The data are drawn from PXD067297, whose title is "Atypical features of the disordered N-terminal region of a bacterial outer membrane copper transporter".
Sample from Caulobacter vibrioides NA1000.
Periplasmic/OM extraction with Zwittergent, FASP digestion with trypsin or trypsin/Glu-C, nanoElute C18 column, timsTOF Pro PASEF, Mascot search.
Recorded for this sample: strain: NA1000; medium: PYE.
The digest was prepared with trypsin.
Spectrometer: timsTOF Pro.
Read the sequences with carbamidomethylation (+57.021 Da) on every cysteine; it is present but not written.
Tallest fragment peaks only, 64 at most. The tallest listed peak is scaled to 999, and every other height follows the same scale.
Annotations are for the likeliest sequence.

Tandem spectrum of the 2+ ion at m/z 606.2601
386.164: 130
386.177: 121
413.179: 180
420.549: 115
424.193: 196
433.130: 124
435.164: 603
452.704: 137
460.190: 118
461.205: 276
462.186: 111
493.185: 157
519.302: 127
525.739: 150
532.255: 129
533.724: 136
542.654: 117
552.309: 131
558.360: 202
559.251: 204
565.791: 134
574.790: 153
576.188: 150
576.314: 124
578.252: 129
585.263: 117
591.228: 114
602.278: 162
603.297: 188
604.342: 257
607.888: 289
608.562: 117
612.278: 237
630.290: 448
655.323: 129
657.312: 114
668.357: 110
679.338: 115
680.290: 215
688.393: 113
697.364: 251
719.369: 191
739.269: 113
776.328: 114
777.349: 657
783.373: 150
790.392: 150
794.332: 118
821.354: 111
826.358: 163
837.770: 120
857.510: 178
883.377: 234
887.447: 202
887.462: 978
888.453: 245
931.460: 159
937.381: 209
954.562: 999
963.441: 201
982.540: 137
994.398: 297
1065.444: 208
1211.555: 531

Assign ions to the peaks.
435.164 is y5; 826.358 is y8 +PFF; 883.377 is y9 +G; 386.164 is b5; 630.290 is b7 +PF; 777.349 is b8 +F; 937.381 is b9 +C; 994.398 is b10 +G; 1065.444 is b11 +A; 612.278 is b7-H2O

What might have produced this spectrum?
AAGEGPFFCGAGA - 99%

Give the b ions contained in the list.
b5, b7, b8, b9, b10 and b11.